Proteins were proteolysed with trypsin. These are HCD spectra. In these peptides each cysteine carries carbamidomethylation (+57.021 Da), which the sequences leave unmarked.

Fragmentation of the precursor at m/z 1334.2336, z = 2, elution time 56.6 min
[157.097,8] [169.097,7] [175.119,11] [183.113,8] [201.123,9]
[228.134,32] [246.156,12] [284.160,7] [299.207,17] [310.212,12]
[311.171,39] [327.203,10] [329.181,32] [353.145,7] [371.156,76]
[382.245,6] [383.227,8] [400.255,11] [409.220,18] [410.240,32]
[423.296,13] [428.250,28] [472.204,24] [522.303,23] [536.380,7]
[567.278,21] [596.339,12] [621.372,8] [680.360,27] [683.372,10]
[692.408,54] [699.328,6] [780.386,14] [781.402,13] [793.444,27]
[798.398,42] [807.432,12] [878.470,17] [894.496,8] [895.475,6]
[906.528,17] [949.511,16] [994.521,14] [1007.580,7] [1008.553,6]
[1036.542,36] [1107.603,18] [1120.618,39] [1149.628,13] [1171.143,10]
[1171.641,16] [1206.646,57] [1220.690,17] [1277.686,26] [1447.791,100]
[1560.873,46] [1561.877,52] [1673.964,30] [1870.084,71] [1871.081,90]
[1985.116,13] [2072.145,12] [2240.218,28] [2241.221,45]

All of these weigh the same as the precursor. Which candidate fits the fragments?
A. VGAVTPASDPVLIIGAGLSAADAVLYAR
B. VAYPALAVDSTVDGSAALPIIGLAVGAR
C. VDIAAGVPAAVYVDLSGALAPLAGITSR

The peptide is VGAVTPASDPVLIIGAGLSAADAVLYAR (A).

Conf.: 0.90
Annotated peaks: b(2) 157.10, int(PA) 169.10, y(1) 175.12, int(VT-18) 183.11, int(VT) 201.12, b(3) 228.13, y(2) 246.16, a(4) 299.21, int(PVL) 310.21, b(4) 327.20, int(GAVT) 329.18, int(PASD) 371.16, a(5) 400.26, y(3) 409.22, b(5)-18 410.24, int(PVLI) 423.30, b(5) 428.25, y(4) 522.30, int(PVLII) 536.38, int(PASDPV) 567.28, b(7) 596.34, y(5) 621.37, b(8) 683.37, y(6) 692.41, b(9)-18 780.39, b(9) 798.40, y(7) 807.43, y(8) 878.47, y(9) 949.51, b(11) 994.52, y(10) 1036.54, b(12) 1107.60, y(23)^2 1120.62, y(11) 1149.63, y(24)^2 1171.14, y(24)^2 13C 1171.64, y(12) 1206.65, b(13) 1220.69, y(13) 1277.69, y(15) 1447.79, y(16) 1560.87, y(16) 13C 1561.88, y(17) 1673.96, y(19) 1870.08, y(19) 13C 1871.08, y(20) 1985.12, y(21) 2072.15, y(23) 2240.22, y(23) 13C 2241.22